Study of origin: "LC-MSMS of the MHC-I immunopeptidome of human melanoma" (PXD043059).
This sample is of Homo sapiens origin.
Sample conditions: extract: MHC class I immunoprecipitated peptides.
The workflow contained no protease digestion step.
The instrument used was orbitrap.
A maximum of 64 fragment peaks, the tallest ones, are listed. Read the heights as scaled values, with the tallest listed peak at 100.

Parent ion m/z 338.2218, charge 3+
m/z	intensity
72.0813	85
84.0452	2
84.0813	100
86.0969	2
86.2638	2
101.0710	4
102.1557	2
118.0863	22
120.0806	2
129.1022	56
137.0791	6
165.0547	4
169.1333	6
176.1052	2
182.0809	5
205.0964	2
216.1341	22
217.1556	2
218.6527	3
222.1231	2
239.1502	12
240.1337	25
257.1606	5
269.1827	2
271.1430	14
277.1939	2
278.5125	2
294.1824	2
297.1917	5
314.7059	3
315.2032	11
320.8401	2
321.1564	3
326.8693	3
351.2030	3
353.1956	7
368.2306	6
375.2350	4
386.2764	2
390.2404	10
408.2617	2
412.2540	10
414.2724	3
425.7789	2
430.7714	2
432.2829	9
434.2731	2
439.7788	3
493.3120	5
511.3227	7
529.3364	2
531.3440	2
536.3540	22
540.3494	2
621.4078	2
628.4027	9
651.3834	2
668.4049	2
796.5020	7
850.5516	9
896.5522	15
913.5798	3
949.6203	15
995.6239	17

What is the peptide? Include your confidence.
KQKPVSKVV - 99%

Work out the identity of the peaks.
imm V 72.0813
imm Q-NH3 84.0452
imm K-NH3 84.0813
imm Q 101.0710
y1 118.0863
b2-H2O(2+) 120.0806
y2 217.1556
b2-H2O 239.1502
b2-NH3 240.1337
b2 257.1606
int VSK-H2O 297.1917
y6(2+) 314.7059
int VSK 315.2032
b3-NH3 368.2306
b7-NH3(2+) 390.2404
int KPVS 412.2540
y4-H2O 414.2724
y4 432.2829
y8-NH3(2+) 434.2731
b8-NH3(2+) 439.7788
int PVSKV 511.3227
y5 531.3440
y6 628.4027
b6-NH3 651.3834
b6 668.4049
b7 796.5020

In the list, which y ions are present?
y1, y2, y4, y5 and y6.

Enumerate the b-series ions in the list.
b2, b6 and b7.

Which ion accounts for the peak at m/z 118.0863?
You are looking at y1 at m/z 118.0863, which corresponds to the last residue (V), charge 1+.

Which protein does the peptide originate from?
Formin-1 (FMN1, Q68DA7), residues 322 to 330.